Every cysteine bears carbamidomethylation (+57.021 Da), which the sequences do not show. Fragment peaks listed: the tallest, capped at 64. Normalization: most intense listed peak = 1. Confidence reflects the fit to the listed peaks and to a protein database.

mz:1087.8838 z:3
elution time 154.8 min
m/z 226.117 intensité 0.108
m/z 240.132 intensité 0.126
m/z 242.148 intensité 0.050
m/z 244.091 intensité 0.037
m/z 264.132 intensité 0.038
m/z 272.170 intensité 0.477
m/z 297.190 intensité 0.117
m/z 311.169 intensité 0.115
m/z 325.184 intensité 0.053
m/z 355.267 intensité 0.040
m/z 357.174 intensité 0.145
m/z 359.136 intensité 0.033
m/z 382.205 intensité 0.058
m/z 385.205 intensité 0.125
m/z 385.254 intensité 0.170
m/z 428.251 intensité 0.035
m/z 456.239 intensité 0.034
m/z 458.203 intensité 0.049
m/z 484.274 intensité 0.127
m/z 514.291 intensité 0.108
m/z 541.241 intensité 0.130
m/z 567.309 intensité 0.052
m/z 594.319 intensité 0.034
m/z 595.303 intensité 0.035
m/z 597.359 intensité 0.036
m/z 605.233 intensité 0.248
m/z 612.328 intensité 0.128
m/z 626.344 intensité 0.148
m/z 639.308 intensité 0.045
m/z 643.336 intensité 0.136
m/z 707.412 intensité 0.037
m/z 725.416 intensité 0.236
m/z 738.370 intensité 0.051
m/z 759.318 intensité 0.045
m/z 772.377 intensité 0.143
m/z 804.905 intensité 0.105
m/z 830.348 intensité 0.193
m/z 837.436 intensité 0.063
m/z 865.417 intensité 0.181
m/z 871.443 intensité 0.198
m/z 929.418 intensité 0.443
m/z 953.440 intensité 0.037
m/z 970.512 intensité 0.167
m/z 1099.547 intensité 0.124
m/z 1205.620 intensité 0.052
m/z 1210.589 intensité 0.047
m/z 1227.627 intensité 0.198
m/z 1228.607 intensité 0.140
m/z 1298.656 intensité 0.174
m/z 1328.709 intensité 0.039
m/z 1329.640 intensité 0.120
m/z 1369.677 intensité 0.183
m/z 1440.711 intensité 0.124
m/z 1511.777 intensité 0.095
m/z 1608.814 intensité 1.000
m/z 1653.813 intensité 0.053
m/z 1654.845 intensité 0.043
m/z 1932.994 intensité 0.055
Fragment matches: PGA internal (226.117), PAA internal (240.132), b2 (242.148), QD internal (244.091), y2 (272.170), PAAA internal (311.169), PGAV internal (325.184), b3 (357.174), PM[+15.9949]GG internal (359.136), PAAAA internal (382.205), DVGL internal (385.205), y3 (385.254), b4 (456.239), PM[+15.9949]GGV internal (458.203), y4 (514.291), PM[+15.9949]GGVM[+15.9949] internal (605.233), b6 (626.344), y5 (643.336), b7-H2O (707.412), b7 (725.416), y6 (772.377), y15++ (804.905), y7 (871.443), y8 (970.512), y9 (1099.547), y10-NH3 (1210.589), y10 (1227.627), y11 (1298.656), b13 (1329.640), y12 (1369.677), y13 (1440.711), y14 (1511.777), y15 (1608.814), b17 (1653.813), y19 (1932.994)
ID: IQDVGLVPM[+15.9949]GGVM[+15.9949]PGAVPAAAAQEVVEEEIPR (0.99)
Elemental formula: C141H233N37O47S2; Calculated mass: 3260.6421 Da; Precursor error: -3.8 ppm; Bonds covered: 20 of 31; Observed mass: 3260.630 Da

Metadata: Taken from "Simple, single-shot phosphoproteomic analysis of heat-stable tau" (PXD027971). Organisms in this study: Macaca mulatta and Rattus norvegicus. Conditions of this sample: material: dorsolateral prefrontal cortex; time: 7 years of age; age group: young; extract: heat-stable fraction, total lysate (unenriched). Cleavage enzyme: trypsin. Mass spectrometer used: Q Exactive.